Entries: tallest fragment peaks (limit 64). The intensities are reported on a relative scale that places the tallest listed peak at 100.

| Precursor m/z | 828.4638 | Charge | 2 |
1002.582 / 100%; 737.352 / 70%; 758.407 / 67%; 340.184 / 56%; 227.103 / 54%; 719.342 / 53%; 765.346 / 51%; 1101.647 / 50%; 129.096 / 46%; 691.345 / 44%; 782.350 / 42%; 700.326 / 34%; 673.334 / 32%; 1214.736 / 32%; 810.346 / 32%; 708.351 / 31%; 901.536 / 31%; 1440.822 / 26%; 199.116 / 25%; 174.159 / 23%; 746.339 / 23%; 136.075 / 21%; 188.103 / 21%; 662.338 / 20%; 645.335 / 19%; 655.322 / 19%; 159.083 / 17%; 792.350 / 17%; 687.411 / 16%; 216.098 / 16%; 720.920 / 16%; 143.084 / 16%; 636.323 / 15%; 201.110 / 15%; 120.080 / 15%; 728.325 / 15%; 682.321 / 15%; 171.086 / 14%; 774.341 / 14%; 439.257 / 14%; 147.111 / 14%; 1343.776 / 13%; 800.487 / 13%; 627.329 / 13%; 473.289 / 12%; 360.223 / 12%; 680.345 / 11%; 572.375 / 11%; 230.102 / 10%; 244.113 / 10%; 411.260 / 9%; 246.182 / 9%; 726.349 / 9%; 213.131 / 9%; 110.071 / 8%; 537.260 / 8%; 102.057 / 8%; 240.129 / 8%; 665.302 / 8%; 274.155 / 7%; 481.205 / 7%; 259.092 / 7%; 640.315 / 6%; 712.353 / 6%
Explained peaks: 147.111 = y1+ +K, 246.182 = y2+ +V, 360.223 = y3+ +N, 572.375 = y5+ +VL, 687.411 = y6+ +D, 800.487 = y7+ +L, 901.536 = y8+ +T, 1002.582 = y9+ +T, 1101.647 = y10+ +V, 1214.736 = y11+ +L, 1343.776 = y12+ +E, 1440.822 = y13+ +P, 720.920 = y13++, 216.098 = b2+ +NT, 537.260 = b5-H2O+, 188.103 = a2+, 340.184 = PEL internal, 439.257 = PELV internal
Likeliest peptide: NTPELVTTLDVLNVK
Certainty: 0.99
Modified residues: none
Calculated monoisotopic mass: 1654.9142 Da
Precursor mass error: -0.7 ppm
Bonds covered: 12 of 14
Neutral mass: 1654.913 Da

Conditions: Enzyme used for proteolysis: trypsin.